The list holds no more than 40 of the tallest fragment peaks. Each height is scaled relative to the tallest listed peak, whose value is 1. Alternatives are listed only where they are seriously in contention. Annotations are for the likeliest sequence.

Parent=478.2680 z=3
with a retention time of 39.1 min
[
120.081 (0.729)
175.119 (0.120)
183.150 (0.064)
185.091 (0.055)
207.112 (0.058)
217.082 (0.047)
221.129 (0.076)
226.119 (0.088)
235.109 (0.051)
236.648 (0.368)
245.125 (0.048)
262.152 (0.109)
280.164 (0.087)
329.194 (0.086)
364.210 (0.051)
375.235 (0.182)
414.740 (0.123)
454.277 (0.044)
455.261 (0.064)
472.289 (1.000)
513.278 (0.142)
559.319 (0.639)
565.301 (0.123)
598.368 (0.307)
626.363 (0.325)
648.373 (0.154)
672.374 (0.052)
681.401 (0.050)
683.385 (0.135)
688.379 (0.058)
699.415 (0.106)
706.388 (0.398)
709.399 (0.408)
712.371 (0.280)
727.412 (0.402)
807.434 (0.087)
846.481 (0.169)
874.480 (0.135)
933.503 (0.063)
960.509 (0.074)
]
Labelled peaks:
472.289	y4+
120.081	F immonium
559.319	y5+
709.399	b7-H2O+
727.412	b7+
706.388	y6+
236.648	y4++
626.363	b6+
598.368	a6+
375.235	y3+
846.481	a8+
513.278	b5+
874.480	b8+
175.119	y1+
262.152	y2+
699.415	a7+
807.434	y7+
280.164	y5++
329.194	b3+
455.261	y4-NH3+
688.379	y6-H2O+
207.112	internal-FS-CO
185.091	internal-PS
672.374	y12-H2O++
364.210	b7++
235.109	internal-FS
245.125	y2-NH3+
454.277	y4-H2O+
Putative peptide: ATRPSLTFSPISR, confident, 99%
Monoisotopic mass: 1431.7834 Da
Matched intensity: 83%
Bonds covered: 9 of 12
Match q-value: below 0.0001
From protein: RING-type E3 ubiquitin transferase (SMACR_00086, A0A8S8ZIU7)
Protein positions: 314-326
Organism: Sordaria macrospora
Stretches of unproven order: A1-R3, P4-S5

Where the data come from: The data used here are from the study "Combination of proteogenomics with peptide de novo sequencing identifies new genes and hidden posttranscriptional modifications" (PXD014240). Sample organism: Sordaria macrospora. Digestion of the proteins employed trypsin.